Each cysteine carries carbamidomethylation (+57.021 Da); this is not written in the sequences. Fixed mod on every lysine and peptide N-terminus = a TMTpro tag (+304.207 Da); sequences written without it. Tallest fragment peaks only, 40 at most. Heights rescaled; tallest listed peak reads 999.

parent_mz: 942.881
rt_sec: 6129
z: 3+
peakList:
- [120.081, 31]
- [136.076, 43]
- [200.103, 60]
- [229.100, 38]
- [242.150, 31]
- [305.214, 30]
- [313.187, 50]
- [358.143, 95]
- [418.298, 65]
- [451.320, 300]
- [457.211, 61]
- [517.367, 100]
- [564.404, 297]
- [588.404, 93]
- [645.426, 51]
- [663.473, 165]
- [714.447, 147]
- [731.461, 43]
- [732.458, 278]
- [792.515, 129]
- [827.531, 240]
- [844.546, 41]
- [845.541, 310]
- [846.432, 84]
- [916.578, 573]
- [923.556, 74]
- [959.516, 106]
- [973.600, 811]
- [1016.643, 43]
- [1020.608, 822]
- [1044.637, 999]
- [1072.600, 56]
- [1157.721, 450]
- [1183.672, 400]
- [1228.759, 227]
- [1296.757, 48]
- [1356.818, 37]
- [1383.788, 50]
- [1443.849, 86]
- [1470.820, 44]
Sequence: LVAGSLAGAIAQSSIYPMEVLK (99%)
Modifications: only the fixed ones | Protein: Mitochondrial adenyl nucleotide antiporter SLC25A25 (Slc25a25, Q8K3P6) | Taxon: Rattus norvegicus | Residues the ladder does not order: none
Assigned peaks: y_1 451.320 | y_2 564.404 | y_3 663.473 | y_4 792.515 | y_5 923.556 | y_6 1020.608 | y_7 1183.672 | y_8 1296.757 | y_9 1383.788 | y_10 1470.820 | b_1 418.298 | b_2 517.367 | b_3 588.404 | b_4 645.426 | b_5 732.458 | b_6 845.541 | b_7 916.578 | b_8 973.600 | b_9 1044.637 | b_10 1157.721 | b_11 1228.759 | b_12 1356.818 | b_13 1443.849 | b_5-H2O 714.447 | b_6-H2O 827.531 | a_9 1016.643 | internal-AQ 200.103 | internal-PM 229.100 | internal-LAG 242.150 | internal-IAQ 313.187 | internal-PME 358.143 | internal-PMEV 457.211 | immonium Y 136.076 | whole tag 305.214

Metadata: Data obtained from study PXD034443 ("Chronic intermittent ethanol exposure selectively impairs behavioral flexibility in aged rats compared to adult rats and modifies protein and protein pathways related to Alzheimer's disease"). The sample analysed here came from Rattus norvegicus. Proteins were subjected to digestion with trypsin. Spectra from Q Exactive HF.